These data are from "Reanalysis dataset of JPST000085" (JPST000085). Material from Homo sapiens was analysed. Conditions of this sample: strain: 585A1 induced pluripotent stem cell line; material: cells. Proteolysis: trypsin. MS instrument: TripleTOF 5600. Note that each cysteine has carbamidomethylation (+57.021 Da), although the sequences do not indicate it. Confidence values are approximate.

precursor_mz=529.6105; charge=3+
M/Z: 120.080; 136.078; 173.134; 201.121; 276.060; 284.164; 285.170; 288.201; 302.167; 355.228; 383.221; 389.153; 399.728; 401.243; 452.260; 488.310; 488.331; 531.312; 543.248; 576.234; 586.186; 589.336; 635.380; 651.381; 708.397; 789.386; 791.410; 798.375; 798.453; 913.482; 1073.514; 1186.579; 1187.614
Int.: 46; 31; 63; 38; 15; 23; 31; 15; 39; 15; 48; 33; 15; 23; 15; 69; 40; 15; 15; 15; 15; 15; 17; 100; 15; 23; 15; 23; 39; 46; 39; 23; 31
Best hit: SITVICDFYSLIR (prob. 99%)
Modified residues: only the fixed ones | Bond coverage: 9 of 12 | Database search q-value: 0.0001 | Protein: Inactive hydroxysteroid dehydrogenase-like protein 1 (HSDL1, Q3SXM5) | Protein positions: 37-49 | Residues whose order the peaks leave open: S1-I2, S10-L11, I12-R13
Peak assignments: imm. F at 120.080, imm. Y at 136.078, b2 at 201.121, b3-H2O at 284.164, y2 at 288.201, b3 at 302.167, y6^2 at 399.728, b4 at 401.243, y4 at 488.310, y5 at 651.381, b7 at 789.386, y6 at 798.453, y7 at 913.482, y8 at 1073.514, y9 at 1186.579